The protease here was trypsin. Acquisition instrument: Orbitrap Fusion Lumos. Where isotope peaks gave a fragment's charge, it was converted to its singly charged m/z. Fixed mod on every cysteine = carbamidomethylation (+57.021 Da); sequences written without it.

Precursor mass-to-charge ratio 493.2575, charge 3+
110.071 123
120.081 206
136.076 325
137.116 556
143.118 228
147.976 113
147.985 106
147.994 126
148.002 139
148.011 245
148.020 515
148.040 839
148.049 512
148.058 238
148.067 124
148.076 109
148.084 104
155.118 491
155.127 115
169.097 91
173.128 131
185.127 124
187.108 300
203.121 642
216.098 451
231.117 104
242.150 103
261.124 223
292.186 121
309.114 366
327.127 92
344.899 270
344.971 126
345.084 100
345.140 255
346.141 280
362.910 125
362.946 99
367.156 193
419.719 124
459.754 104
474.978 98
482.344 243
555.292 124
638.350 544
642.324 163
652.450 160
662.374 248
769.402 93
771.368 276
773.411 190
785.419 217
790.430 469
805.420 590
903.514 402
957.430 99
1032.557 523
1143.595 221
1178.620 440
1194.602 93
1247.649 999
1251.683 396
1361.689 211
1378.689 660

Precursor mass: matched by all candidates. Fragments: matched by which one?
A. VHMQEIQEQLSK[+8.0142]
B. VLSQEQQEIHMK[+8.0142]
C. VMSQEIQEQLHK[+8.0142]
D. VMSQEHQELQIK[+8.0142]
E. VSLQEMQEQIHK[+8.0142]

Final answer: C, VMSQEIQEQLHK[+8.0142]. Matched b and y ions stand at 2 for A, 2 for B, 9 for C, 6 for D and 6 for E.

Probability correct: 0.99
Identified fragments: H immonium (110.071) | y1-H2O (137.116) | y1 (155.127) | a2 (203.121) | b2 (231.117) | y2 (292.186) | int SQE (345.140) | y5 (662.374) | y6-NH3 (773.411) | y6 (790.430) | y7 (903.514) | y8 (1032.557) | y9-NH3 (1143.595) | y10 (1247.649) | y11 (1378.689)